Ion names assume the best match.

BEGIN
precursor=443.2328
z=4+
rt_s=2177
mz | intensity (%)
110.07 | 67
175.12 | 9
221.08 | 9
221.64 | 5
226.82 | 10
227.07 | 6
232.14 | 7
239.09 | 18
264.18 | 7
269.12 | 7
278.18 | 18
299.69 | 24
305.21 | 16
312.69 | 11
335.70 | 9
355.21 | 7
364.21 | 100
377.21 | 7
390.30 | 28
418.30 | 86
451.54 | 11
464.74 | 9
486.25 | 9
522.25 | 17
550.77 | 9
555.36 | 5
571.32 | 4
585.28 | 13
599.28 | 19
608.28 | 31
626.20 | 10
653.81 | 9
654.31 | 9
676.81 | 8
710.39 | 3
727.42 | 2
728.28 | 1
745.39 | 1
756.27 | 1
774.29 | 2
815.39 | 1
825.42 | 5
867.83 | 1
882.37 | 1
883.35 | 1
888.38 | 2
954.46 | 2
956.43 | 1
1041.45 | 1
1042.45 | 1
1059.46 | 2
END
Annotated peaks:
175.12: y1
232.14: y2
221.64: y4 2+
299.69: y5 2+
727.42: y6
364.21: y6 2+
486.25: y8 2+
550.77: y9 2+
608.28: y10 2+
676.81: y11 2+
451.54: y11 3+
418.30: b1
555.36: b2
278.18: b2 2+
335.70: b3 2+
464.74: b5 2+
522.25: b6 2+
710.39: y6-NH3
355.21: y6-H2O 2+
825.42: y7-NH3
954.46: y8-NH3
599.28: y10-H2O 2+
390.30: a1
110.07: immonium H
305.21: intact tag
Peptide candidates: {"[+304.2071]-IHS[+27.9949]EEDERPIGR": 0.90}
Molecular formula: C68[13C]7H121N21[15N]2O26 | Precursor mass error: -0.4 ppm | Matched intensity: 79% | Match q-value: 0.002

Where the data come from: For digestion, trypsin was used. Spectra from Orbitrap Fusion Lumos.